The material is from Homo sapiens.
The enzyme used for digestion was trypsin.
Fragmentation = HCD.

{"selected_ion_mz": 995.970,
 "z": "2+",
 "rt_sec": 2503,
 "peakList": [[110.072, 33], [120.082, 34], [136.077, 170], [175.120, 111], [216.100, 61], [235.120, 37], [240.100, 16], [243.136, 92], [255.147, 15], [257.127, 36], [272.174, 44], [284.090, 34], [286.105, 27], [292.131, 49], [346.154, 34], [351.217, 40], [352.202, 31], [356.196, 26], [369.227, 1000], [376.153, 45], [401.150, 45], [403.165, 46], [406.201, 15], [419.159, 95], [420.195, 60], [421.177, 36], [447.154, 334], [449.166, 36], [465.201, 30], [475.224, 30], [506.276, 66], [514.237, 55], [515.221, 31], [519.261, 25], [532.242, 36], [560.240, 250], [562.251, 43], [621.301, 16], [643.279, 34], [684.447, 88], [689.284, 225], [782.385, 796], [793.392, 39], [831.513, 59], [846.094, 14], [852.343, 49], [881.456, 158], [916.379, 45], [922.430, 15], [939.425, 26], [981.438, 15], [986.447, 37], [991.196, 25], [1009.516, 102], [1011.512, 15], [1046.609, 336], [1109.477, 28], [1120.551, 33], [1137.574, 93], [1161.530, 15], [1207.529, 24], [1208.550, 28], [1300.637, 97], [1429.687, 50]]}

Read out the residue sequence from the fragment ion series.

Neutral precursor mass: 1989.925 Da, from m/z 995.970 at charge 2+.

The y series goes from the C-terminus, and its starting value is water plus a proton (19.018):
y1 175.120: +156.102 = R
y2 272.174: +97.054 = P
y3 369.227: +97.053 = P
y? 782.385: +413.158 = an unresolved gap
y? 881.456: +99.071 = V
y? 1009.516: +128.060 = Q
y? 1137.574: +128.058 = Q
y? 1300.637: +163.063 = Y
y? 1429.687: +129.050 = E
From the last y ion to the intact peptide (MH+): 561.25 = an unresolved gap

b series, N-terminal end first, starting from the mass of a proton (1.007):
b? 286.105: +285.098 = an unresolved gap
b? 449.166: +163.061 = Y
b? 562.251: +113.085 = L/I

Sequence with mass gaps: <285.098>YLEYQQV<413.158>PPR. Mass does not tell L from I, so L stands for either.

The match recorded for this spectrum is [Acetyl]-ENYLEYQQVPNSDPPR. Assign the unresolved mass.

The gap of 285.098 is [Acetyl]-EN, calculated 285.096.
The gap of 413.158 is PNSD, calculated 413.155.
The peptide's calculated mass is 1989.907 Da.

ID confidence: 99%
Identified fragments:
175.12 → y1
272.17 → y2
369.23 → y3
782.39 → y7
881.46 → y8
1009.52 → y9
1137.57 → y10
1300.64 → y11
1429.69 → y12
286.11 → b2
449.17 → b3
562.25 → b4
255.15 → y2-NH3
351.22 → y3-H2O
352.20 → y3-NH3
1120.55 → y10-NH3
421.18 → a3
243.14 → int LE
257.13 → int QQ
292.13 → int YQ
356.20 → int QQV
406.20 → int YLE
519.26 → int YQQV
136.08 → immonium Y